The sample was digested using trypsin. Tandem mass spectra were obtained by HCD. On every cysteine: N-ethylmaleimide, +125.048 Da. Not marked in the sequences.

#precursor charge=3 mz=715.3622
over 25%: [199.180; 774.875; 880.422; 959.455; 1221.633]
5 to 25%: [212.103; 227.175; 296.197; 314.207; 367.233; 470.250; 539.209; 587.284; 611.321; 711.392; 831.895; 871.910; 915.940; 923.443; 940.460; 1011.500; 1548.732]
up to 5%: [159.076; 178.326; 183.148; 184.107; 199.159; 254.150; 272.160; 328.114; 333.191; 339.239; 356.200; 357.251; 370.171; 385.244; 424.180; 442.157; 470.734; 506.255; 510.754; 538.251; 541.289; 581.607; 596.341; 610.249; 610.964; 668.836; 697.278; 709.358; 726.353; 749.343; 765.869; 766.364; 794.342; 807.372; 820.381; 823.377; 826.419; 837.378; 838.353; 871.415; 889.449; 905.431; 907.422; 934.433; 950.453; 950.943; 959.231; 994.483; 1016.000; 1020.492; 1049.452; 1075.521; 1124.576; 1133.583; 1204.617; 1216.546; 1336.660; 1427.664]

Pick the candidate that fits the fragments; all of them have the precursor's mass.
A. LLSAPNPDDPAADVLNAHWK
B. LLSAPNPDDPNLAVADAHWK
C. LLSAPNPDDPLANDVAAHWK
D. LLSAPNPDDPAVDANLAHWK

The answer is C. The b and y ions that match come to 22 for A, 23 for B, 31 for C and 22 for D.

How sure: 0.99
Assignments:
- 880.422: y16^2+
- 774.875: y14^2+
- 959.455: y18^2+
- 199.180: a2
- 1221.633: y11
- 227.175: b2
- 539.209: internal-PNPDD
- 212.103: internal-PN
- 296.197: b3-H2O
- 940.460: y8
- 1011.500: y9
- 915.940: y17^2+
- 314.207: b3
- 367.233: b4-H2O
- 1548.732: y14
- 611.321: y11^2+
- 831.895: y15^2+
- 711.392: y6
- 871.910: y16-NH3^2+
- 923.443: b9
- 470.250: y3
- 333.191: y2
- 826.419: y7
- 328.114: internal-PDD
- 871.415: y16-H2O^2+
- 1336.660: y12
- 950.943: y18-NH3^2+
- 541.289: y4
- 1016.000: y19^2+
- 610.964: y17^3+
- 385.244: b4
- 506.255: y9^2+
- 424.180: internal-PNPD
- 470.734: y8^2+
- 766.364: y14-NH3^2+
- 668.836: y12^2+
- 272.160: internal-LSA
- 254.150: internal-LSA-H2O
- 596.341: b6
- 950.453: y18-H2O^2+
- 1124.576: y10
- 709.358: prec-H2O^3+
- 1133.583: b11
- 905.431: b9-H2O
- 184.107: internal-PN-CO
- 1020.492: b10
- 357.251: a4
- 765.869: y14-H2O^2+
- 538.251: internal-PDDPL
- 907.422: y17-NH3^2+
- 823.377: y15-NH3^2+
- 1204.617: b12
- 159.076: internal-SA
- 370.171: internal-SAPN
- 726.353: y13^2+
- 442.157: internal-NPDD
- 356.200: y6^2+